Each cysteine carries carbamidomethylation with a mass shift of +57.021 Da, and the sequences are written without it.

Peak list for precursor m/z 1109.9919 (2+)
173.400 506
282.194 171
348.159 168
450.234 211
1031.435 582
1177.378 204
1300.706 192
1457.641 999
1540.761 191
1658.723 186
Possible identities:
#1 TVM[+15.9949]VNSNPETVSTDYDTSSR [0.90]
PTMs: oxidation on M3
Elemental formula: C89H143N25O39S
Precursor error: -0.1 ppm
Matched intensity: 63%
Cleavages seen: 5 of 19
Labelled peaks: 1457.641 y13, 1031.435 y9, 450.234 y4, 1658.723 y15, 348.159 b3

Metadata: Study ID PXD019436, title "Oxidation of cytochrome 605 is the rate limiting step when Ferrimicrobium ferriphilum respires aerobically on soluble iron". Material from Ferrimicrobium acidiphilum DSM 19497 was analysed. Conditions of this sample: run type: fraction series; strain: DSM 19497; material: cells; fraction: basic reverse phase fraction 04. Peptides were produced with trypsin as the protease. Fragmentation: HCD; instrument: Orbitrap Fusion.